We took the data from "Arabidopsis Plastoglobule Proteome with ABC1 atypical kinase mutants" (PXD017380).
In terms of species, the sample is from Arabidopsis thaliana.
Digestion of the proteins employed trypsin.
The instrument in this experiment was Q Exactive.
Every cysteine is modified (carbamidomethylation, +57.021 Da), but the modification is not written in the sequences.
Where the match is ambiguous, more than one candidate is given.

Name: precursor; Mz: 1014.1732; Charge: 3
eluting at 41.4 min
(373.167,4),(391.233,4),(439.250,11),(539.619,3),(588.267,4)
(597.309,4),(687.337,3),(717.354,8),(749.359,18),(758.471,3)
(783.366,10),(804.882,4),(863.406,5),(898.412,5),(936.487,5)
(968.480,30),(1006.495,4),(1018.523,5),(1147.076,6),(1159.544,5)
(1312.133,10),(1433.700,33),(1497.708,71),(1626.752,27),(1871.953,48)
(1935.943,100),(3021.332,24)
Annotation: 597.309 y5, 783.366 y7, 898.412 y8, 1497.708 y13, 1626.752 y14, 863.406 y15++, 1935.943 y17, 968.480 y17++, 749.359 b7, 1006.495 b10, 1433.700 b27++, 804.882 y14-H2O++, 1871.953 y17-CH4SO, 936.487 y17-CH4SO++
Best hit: YAAISQDSGLVPIVEPEIM(+15.99)LDGEHGIDR (0.90)
Elemental formula: C132H210N34O46S; Cleavages seen: 10 of 27